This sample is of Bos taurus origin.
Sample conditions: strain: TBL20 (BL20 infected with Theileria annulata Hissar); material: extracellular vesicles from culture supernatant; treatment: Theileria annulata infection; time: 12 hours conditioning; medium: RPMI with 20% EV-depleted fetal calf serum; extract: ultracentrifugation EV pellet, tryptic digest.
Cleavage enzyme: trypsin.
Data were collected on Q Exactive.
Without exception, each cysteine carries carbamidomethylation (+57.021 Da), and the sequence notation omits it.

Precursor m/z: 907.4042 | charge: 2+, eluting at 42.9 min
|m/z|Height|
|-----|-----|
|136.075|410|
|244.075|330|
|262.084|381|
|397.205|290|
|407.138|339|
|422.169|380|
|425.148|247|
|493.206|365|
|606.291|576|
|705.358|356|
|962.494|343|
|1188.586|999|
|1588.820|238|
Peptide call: CTYSNPEGTVVLACDK
Certainty: 99%
Mods: only the fixed ones
Formula: C75H120N20O28S2
Calculated mass: 1812.8022 Da
Precursor error: -4.6 ppm
Source protein: Carboxypeptidase N subunit 2 (CPN2, A6QP30)
Observed mass: 1812.794 Da
Order not shown by the fragments: C1-T2, S4-N5, P6-E7, G8-V10, C14-K16
Peak annotations: 1188.586 y11; 606.291 y5; 136.075 immonium Y; 262.084 b2; 422.169 y3; 493.206 y4; 705.358 y6; 962.494 y9; 407.138 b3-18; 244.075 b2-18; 425.148 b3